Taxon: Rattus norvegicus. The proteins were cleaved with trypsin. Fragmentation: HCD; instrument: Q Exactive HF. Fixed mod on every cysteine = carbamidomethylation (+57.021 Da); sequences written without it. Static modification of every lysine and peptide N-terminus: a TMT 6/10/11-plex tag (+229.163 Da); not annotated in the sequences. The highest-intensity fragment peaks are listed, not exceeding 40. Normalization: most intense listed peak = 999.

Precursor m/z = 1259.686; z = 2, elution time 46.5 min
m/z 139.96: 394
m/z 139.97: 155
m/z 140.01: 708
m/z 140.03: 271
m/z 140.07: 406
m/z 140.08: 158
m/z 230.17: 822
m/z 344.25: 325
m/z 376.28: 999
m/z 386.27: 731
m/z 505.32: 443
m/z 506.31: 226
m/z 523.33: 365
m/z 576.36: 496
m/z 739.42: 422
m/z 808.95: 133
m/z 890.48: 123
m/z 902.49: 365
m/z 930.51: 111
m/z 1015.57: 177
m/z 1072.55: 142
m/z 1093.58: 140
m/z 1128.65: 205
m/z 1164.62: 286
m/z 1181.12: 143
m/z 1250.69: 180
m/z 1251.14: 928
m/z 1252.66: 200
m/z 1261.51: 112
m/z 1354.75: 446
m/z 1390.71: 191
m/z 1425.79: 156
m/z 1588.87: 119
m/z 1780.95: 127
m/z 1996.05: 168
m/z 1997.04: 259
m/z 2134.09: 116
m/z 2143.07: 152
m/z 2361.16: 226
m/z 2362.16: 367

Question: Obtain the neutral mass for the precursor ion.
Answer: 2517.357 Da, the result of (m/z minus 1.00728) times 2.

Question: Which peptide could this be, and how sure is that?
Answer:
1. RHPYFYAPELLYYAEK | 99%

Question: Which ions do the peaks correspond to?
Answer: 376.28 = y(1), 505.32 = y(2), 576.36 = y(3), 739.42 = y(4), 902.49 = y(5), 1015.57 = y(6), 1128.65 = y(7), 1354.75 = y(9), 1425.79 = y(10), 1996.05 = y(14), 386.27 = b(1), 523.33 = b(2), 930.51 = b(5), 1093.58 = b(6), 1164.62 = b(7), 1390.71 = b(9), 808.95 = b(11)++, 890.48 = b(12)++, 2143.07 = b(15), 506.31 = b(2)-NH3, 1997.04 = b(14)-NH3, 230.17 = tag ion